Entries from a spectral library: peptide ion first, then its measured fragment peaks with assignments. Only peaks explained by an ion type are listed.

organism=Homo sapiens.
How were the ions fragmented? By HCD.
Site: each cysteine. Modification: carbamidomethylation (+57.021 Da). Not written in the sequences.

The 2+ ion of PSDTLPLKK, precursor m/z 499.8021
(129.104 524) (y1-H2O)
(130.087 144) (y1-NH3)
(147.114 193) (y1)
(157.099 241) (a2)
(185.094 231) (b2)
(211.146 97) (LP internal)
(275.211 189) (y2)
(282.110 95) (b3-H2O)
(300.121 274) (b3)
(339.243 382) (PLK internal)
(383.160 101) (b4-H2O)
(401.170 160) (b4)
(485.350 702) (y4)
(490.796 171) (p-H2O^2)
(514.256 169) (b5)
(598.436 117) (y5)
(699.486 226) (y6)
(724.393 98) (b7)
(814.511 487) (y7)
(883.533 100) (y8-H2O)
(901.544 1000) (y8)
Match confidence: confident, 99%